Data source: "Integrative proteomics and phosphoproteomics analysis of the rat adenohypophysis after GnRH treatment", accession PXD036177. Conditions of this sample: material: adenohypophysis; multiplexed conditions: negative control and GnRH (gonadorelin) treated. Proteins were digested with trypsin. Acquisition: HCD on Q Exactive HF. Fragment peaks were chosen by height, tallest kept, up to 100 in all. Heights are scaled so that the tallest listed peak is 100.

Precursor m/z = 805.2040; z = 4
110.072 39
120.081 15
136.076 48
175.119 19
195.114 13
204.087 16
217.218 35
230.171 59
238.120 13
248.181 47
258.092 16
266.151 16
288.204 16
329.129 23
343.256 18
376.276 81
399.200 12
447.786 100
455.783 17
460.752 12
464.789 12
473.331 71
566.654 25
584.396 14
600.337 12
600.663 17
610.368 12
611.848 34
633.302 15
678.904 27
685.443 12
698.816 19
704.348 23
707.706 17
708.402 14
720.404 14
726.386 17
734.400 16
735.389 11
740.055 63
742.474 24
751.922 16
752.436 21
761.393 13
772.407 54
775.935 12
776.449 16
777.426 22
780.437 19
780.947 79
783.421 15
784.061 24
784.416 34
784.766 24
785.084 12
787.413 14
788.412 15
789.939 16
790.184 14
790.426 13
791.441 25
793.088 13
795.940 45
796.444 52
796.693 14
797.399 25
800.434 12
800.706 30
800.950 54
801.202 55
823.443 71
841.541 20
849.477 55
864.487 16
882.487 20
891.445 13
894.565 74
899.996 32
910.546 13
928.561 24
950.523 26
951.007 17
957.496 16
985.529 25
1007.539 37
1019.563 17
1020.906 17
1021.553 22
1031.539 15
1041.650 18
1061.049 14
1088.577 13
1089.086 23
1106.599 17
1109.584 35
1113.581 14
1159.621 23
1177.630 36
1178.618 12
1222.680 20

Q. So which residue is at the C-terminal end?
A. Lysine, K.

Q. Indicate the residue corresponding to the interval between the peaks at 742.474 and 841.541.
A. Difference 99.067, in line with valine (V) (residue mass 99.068).

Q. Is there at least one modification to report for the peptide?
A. Yes, specifically a TMT 6/10/11-plex tag on the N-terminus, a TMT 6/10/11-plex tag on K21 and a TMT 6/10/11-plex tag on K22.

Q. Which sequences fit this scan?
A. [TMT6plex]-ILQTGVSLYNTTHGFHEEEVK[TMT6plex]K[TMT6plex]
Estimated confidence: confident

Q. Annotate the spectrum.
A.
  110.07 Imm-H
  120.08 Imm-F
  136.08 Imm-Y
  230.17 intact tag
  343.26 b1
  376.28 y1
  566.65 y10^3
  584.40 b3
  600.34 y11^3
  610.37 y6^2
  678.90 y7^2
  685.44 b4
  726.39 y14^3
  742.47 b5
  752.44 y8^2
  780.95 y9^2
  793.09 y16^3
  800.71 p-H2O^4
  800.95 p-NH3^4
  801.20 p-NH3^4+i
  841.54 b6
  849.48 y10^2
  900.00 y11^2
  910.55 b7-H2O
  928.56 b7
  950.52 y12^2
  1007.54 y13^2
  1041.65 b8
  1089.09 y14^2

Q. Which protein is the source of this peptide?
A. Ethylmalonyl-CoA decarboxylase (Echdc1, Q6AYG5), residues 16 to 37.